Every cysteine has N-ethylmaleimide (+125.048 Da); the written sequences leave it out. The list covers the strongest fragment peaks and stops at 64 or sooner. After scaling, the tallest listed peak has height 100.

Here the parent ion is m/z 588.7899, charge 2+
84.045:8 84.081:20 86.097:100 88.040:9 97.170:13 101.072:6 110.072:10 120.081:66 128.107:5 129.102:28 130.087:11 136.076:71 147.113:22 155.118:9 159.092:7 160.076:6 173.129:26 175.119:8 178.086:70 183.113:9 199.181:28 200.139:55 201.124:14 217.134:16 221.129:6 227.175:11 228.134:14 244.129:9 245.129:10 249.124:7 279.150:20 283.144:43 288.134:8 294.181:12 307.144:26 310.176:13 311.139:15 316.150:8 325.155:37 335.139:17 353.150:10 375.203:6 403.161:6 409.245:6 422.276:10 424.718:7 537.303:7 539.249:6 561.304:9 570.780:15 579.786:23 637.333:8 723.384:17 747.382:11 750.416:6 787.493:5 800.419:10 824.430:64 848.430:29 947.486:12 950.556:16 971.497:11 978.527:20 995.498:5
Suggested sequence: (ac)-YFTWDKFK - moderate, 80%
Fragment matches: 136.076 is imm. Y | 178.086 is a(1) | 120.081 is imm. F | 824.430 is y(6) | 325.155 is a(2) | 129.102 is y(1)-H2O | 579.786 is precursor-H2O^2 | 147.113 is y(1) | 84.081 is imm. K-NH3 | 335.139 is b(2)-H2O | 723.384 is y(5) | 294.181 is y(2) | 971.497 is y(7) | 130.087 is y(1)-NH3 | 353.150 is b(2) | 422.276 is y(3) | 88.040 is imm. D | 159.092 is imm. W | 537.303 is y(4) | 403.161 is int. TWD

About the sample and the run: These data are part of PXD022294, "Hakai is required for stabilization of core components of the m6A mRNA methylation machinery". Organism of origin: Drosophila melanogaster. Sample details: strain: S2R+; material: cells; genotype: control knockdown (lacZ dsRNA). Enzyme used for proteolysis: trypsin. MS2 spectra: HCD, acquired on Q Exactive Plus.